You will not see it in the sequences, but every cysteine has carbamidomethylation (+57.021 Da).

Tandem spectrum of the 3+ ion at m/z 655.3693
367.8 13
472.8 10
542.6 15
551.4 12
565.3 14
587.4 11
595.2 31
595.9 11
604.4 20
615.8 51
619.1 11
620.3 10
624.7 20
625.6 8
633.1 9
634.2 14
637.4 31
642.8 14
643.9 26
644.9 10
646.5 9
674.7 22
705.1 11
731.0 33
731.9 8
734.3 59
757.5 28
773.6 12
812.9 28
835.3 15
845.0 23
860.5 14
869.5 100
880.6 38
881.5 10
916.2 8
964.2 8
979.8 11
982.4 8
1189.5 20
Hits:
- KVVLFAVPGAFTPTCTQK, 90%
Modified residues: only the fixed ones
Molecular formula: C91H146N22O24S
Monoisotopic mass: 1963.0601 Da
Cleavages seen: 6 of 17
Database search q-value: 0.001
Neutral mass: 1963.086 Da
Marked peaks:
367.8,y6++
565.3,b11++
587.4,b5
604.4,y11++
615.8,b12++
637.4,y5
734.3,y6
757.5,b7
835.3,y7
982.4,y8

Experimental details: Origin (species): Oryza sativa. Sample conditions: material: undifferentiated cultured cells; extract: tryptic digest; fraction: IEF fraction 5. Digestion: trypsin. Spectra from LTQ Orbitrap. Low-resolution MS/MS; allow 0.5 m/z on fragment masses.